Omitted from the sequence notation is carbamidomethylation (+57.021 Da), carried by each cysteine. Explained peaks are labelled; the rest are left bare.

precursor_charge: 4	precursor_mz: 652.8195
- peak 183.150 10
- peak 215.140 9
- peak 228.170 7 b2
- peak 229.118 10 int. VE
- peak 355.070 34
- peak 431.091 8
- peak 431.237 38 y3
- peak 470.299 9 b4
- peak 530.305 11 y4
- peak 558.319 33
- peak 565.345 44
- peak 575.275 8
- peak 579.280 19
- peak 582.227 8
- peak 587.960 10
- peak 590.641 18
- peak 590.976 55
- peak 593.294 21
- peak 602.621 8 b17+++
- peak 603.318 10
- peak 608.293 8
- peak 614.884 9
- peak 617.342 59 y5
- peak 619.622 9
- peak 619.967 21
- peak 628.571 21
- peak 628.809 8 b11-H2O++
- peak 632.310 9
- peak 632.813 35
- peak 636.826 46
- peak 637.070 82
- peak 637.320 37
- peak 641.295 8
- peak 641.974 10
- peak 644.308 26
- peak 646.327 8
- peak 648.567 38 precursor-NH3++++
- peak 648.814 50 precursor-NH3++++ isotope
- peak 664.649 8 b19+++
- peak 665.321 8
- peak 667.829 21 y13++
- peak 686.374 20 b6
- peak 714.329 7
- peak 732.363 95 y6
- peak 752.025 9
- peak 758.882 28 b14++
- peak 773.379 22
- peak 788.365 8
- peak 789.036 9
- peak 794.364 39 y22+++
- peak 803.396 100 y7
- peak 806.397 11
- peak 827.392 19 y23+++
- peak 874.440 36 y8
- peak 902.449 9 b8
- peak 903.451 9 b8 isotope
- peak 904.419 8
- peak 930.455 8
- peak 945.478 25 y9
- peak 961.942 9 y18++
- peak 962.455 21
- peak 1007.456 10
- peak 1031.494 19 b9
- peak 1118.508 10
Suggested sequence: KVELSESEEDKGGKM[+15.9949]AAADSVQQR
Probability correct: 0.99
Mods: oxidation on M15
Calculated monoisotopic mass: 2607.2446 Da
Precursor mass error: +1.6 ppm
Explained intensity: 47%
Backbone bonds with an ion: 15 of 23
Source protein: Serine/arginine repetitive matrix protein 1 (SRRM1, Q8IYB3)
Position in protein: 459-482
Precursor neutral mass: 2607.249 Da
Order not shown by the fragments: E3-L4, S5-E6, S7-E8, D10-K11, G12-K14, Q22-R24

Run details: Taxon: Homo sapiens. Recorded for this sample: strain: HEK293T; material: cells. Proteolytic enzyme: trypsin. How were the ions fragmented? By HCD.